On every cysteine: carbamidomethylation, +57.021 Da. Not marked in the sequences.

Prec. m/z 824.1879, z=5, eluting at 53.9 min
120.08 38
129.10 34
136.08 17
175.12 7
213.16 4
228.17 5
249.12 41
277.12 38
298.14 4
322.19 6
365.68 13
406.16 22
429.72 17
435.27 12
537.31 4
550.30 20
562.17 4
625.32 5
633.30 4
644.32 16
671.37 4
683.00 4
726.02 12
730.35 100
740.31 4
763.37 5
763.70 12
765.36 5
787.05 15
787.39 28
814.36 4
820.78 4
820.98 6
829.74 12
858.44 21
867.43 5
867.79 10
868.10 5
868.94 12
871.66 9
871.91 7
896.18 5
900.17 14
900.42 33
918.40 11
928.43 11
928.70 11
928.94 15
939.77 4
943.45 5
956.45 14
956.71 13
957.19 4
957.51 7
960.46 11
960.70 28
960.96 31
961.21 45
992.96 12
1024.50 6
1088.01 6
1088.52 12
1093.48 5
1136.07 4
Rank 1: [Carbamyl]-SSTDKPSGPWRDCLQALEDGHDTSSIYLVKPENTNR - good
PTMs: carbamylation on the N-terminus
Elemental formula: C173H270N52O63S
Intensity explained: 36%
Cleavages seen: 13 of 35
Protein match: Angiopoietin-related protein 2 (ANGPTL2, Q9UKU9)
Labelled peaks: 175.12 is y1+; 633.30 is y5+; 730.35 is y6+; 365.68 is y6++; 858.44 is y7+; 429.72 is y7++; 957.51 is y8+; 868.94 is y15++; 625.32 is y16+++; 644.32 is y17+++; 1088.01 is y19++; 763.37 is y20+++; 787.05 is y21+++; 829.74 is y22+++; 867.43 is y23+++; 1136.07 is y20-NH3++; 820.78 is p-NH3^5; 136.08 is imm. Y; 763.70 is y20+++ iso1; 787.39 is y21+++ iso1; 820.98 is p-NH3^5 iso1; 1088.52 is y19++ iso1

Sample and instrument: Organism of origin: Homo sapiens. Dissociation method: HCD.